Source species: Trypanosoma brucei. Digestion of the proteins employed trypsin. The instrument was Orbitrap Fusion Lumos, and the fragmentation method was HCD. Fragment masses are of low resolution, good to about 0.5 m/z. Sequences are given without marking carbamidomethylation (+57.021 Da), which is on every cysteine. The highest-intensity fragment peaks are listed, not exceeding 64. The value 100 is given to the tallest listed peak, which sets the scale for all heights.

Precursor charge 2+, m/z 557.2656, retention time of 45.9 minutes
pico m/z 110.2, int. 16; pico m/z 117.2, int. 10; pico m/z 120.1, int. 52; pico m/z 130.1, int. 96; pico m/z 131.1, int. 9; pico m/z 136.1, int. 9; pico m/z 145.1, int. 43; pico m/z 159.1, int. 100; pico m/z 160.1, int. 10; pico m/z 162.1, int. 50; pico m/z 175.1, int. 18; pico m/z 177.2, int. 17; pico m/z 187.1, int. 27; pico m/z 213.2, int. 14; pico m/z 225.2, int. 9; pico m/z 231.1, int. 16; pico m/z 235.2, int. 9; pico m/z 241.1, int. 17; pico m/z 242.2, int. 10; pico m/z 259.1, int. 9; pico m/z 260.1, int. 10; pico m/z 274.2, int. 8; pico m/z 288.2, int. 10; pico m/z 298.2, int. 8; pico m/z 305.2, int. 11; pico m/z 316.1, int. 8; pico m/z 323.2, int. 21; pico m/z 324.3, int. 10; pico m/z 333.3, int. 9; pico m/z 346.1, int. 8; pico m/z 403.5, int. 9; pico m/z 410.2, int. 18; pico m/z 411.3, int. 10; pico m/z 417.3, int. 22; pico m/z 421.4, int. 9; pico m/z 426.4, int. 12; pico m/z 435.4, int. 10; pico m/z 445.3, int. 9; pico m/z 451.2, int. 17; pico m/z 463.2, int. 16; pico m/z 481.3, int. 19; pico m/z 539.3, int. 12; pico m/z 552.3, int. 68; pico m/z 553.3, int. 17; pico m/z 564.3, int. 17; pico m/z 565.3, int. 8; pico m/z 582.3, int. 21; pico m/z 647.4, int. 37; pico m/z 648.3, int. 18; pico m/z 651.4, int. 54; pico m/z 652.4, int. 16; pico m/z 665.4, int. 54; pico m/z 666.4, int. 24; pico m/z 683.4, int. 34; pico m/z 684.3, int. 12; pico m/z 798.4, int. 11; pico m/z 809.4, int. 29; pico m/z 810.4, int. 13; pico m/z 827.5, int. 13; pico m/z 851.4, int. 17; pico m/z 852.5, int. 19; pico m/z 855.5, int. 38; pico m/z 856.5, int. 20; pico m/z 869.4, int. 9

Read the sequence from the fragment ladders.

Precursor m/z = 557.2656, charge = 2+, neutral mass = 1112.517 Da.

y fragments, read from the C-terminus, starting with one water and one proton (19.018):
y1 175.1: +156.1 = R
y3 451.2: +276.1 = maybe E + F, or E + M(+15.99), or L/I + Y; order not shown
y4 552.3: +101.1 = T
y5 651.4: +99.1 = V
y6 798.4: +147.0 = F
y7 855.5: +57.1 = G
From the final y ion to the whole peptide (MH+): 258.0 = maybe E + E

The b ladder begins at 1.007 (a proton) and is read from the N-terminus:
b2 259.1: +258.1 = maybe E + E
b3 316.1: +57.0 = G
b4 463.2: +147.1 = F

Result: <gap 258.1>GFVT<gap 276.1>R, incomplete where a mass is shown.

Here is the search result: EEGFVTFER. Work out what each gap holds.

EE weighs 258.085, for the gap of 258.1.
FE weighs 276.111, for the gap of 276.1.
Whole peptide: calculated 1112.514 Da, measured 1112.517.

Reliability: confident, 99%
Peak assignments: 175.1 -> y1 | 451.2 -> y3 | 552.3 -> y4 | 651.4 -> y5 | 798.4 -> y6 | 855.5 -> y7 | 259.1 -> b2 | 316.1 -> b3 | 463.2 -> b4 | 241.1 -> b2-H2O | 298.2 -> b3-H2O | 445.3 -> b4-H2O | 231.1 -> a2 | 288.2 -> a3 | 120.1 -> imm F | 553.3 -> y4 isotope | 652.4 -> y5 isotope | 856.5 -> y7 isotope